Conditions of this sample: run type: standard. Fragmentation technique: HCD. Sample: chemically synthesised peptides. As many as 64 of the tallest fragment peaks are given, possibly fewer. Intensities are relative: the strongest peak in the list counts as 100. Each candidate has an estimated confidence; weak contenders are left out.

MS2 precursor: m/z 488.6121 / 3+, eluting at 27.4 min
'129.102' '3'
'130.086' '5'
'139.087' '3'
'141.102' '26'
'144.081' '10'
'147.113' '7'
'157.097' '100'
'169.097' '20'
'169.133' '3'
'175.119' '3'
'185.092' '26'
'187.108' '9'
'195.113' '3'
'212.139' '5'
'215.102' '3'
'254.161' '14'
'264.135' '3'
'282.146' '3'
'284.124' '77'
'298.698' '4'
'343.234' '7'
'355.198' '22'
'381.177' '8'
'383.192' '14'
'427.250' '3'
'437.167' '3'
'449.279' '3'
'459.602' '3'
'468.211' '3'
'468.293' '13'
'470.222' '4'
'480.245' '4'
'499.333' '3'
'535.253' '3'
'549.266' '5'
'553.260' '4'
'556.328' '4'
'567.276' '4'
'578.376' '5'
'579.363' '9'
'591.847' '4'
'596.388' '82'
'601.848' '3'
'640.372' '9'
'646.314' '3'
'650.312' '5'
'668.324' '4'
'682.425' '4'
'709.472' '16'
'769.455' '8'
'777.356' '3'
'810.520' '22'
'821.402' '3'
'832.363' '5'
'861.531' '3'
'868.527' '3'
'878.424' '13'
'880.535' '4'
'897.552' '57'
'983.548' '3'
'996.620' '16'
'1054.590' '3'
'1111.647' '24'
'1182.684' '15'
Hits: {"SPPADVSTLPRPVK": "99%"}
PTMs: none; Formula: C65H110N18O20; Precursor error: +0.1 ppm; Matched intensity: 83%; Bonds covered: 12 of 13; Order taken from the database: P12-V13
Annotation: 147.113 -> y1, 343.234 -> y3, 499.333 -> y4, 596.388 -> y5, 298.698 -> y5(2+), 709.472 -> y6, 810.520 -> y7, 897.552 -> y8, 449.279 -> y8(2+), 996.620 -> y9, 1111.647 -> y10, 556.328 -> y10(2+), 1182.684 -> y11, 591.847 -> y11(2+), 640.372 -> y12(2+), 427.250 -> y12(3+), 459.602 -> y13(3+), 185.092 -> b2, 282.146 -> b3, 468.211 -> b5, 567.276 -> b6, 129.102 -> y1-H2O, 130.086 -> y1-NH3, 579.363 -> y5-NH3, 264.135 -> b3-H2O, 549.266 -> b6-H2O, 157.097 -> a2, 141.102 -> internal PA-CO, 169.097 -> internal PA, 187.108 -> internal VS, 195.113 -> internal PP, 215.102 -> internal DV, 254.161 -> internal PR, 284.124 -> internal PAD, 381.177 -> internal PPAD, 383.192 -> internal PADV, 468.293 -> internal TLPR, 470.222 -> internal PADVS, 480.245 -> internal PPADV